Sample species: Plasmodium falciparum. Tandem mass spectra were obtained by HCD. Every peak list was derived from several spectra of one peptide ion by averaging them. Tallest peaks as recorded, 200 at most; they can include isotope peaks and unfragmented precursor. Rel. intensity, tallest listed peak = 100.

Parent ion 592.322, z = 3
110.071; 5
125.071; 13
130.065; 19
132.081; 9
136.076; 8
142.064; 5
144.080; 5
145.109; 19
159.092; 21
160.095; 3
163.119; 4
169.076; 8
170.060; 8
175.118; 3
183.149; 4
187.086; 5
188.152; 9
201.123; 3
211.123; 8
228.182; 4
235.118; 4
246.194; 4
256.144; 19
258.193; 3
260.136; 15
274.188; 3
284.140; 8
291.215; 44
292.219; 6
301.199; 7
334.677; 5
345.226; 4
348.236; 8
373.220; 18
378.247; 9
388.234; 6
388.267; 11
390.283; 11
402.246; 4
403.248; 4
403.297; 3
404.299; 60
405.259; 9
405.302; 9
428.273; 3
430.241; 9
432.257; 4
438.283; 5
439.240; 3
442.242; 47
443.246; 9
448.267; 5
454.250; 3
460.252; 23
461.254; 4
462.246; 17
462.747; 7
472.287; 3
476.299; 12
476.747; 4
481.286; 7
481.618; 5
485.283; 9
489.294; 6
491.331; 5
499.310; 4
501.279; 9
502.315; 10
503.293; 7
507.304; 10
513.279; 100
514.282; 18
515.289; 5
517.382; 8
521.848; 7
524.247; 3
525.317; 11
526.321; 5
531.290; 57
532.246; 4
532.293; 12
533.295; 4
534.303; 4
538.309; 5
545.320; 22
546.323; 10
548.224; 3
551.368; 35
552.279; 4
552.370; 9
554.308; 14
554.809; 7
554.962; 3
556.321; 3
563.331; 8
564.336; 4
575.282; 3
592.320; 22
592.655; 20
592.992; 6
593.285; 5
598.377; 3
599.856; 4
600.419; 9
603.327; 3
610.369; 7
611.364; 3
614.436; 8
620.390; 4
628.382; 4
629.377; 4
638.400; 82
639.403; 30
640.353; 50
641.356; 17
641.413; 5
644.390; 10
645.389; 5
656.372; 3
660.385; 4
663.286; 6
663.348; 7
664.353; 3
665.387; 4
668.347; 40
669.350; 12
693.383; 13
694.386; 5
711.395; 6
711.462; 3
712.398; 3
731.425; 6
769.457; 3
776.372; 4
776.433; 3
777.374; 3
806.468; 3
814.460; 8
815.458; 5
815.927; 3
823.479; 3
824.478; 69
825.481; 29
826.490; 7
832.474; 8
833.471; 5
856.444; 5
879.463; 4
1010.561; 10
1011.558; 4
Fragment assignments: y2 (404.299), y3 (551.368), y4 (638.400), y5 (824.478), y6 (1010.561), y7++ (554.308), y9+++ (439.240), b1 (260.136), b2 (373.220), b3 (460.252), b4 (531.290), b5 (668.347), b5++ (334.677), y4-H2O (620.390), y5-H2O (806.468), b3-H2O (442.242), b4-H2O (513.279), a2 (345.226), a3 (432.257), a4 (503.293), a5 (640.353), parent+++ (592.320), internal LS (201.123), internal HP (235.118), internal PW-CO (256.144), internal PW (284.140), internal SFK[iTRAQ4plex]-H2O (489.294), internal SFK[iTRAQ4plex] (507.304), internal WSFK[iTRAQ4plex] (693.383), Imm-H (110.071), Imm-W (159.092), cleaved tag (145.109), Imm-W isotope (160.095), y2 isotope (405.302), b3-H2O isotope (443.246), b3 isotope (461.254), b4-H2O isotope (514.282), b4-H2O 2nd isotope (515.289), b4 isotope (532.293), b4 2nd isotope (533.295), y3 isotope (552.370), y7++ isotope (554.809), parent+++ isotope (592.655), parent+++ 2nd isotope (592.992), y4 isotope (639.403), a5 isotope (641.356), b5 isotope (669.350), internal WSFK[iTRAQ4plex] isotope (694.386), y5 isotope (825.481), y5 2nd isotope (826.490), y6 isotope (1011.558)
Matches:
1. [iTRAQ4plex]-DLSAHPWWSFK[iTRAQ4plex]L - near certain, 99%
Modifications: an iTRAQ 4-plex tag on the N-terminus and an iTRAQ 4-plex tag on K11
Molecular formula: C81[13C]6H123N19[15N]2O19
Calculated mass: 1773.9446 Da
Order taken from the database: K11-L12